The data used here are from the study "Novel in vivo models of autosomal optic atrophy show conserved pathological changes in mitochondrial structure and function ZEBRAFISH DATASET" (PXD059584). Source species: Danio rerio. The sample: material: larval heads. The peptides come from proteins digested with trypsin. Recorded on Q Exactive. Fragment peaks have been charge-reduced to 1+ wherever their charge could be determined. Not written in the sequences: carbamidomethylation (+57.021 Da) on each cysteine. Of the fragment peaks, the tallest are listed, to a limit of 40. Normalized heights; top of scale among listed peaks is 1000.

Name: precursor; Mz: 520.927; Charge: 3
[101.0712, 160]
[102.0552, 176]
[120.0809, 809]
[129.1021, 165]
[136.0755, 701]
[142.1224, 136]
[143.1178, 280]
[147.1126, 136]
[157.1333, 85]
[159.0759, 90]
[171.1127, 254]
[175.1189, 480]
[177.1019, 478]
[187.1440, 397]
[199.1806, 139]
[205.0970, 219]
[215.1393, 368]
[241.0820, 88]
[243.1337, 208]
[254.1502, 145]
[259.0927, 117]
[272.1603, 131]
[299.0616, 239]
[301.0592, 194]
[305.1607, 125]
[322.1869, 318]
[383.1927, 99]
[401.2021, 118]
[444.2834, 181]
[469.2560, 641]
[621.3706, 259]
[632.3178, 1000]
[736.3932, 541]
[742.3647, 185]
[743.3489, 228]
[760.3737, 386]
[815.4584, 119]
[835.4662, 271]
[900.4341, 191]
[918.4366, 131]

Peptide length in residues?
13 residues long.

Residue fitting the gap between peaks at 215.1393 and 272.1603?
Delta = 57.0210; match: glycine (G) (residue mass 57.0215).

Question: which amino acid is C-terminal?
Arginine, symbol R.

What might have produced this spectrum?
ITGLEEGTQYFFR
P(correct): 99%

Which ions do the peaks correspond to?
{"immonium Q": 101.07, "immonium E": 102.06, "immonium F": 120.08, "immonium Y": 136.08, "int GL-28": 143.12, "int TG": 159.08, "int GL": 171.11, "y1": 175.12, "a2": 187.14, "b2": 215.14, "int EE-18": 241.08, "int LE": 243.13, "b3-18": 254.15, "int EE": 259.09, "b3": 272.16, "y2-17": 305.16, "y2": 322.19, "int TGLE": 401.20, "y3": 469.26, "y4": 632.32, "y5-17": 743.35, "y5": 760.37, "y7-18": 900.43}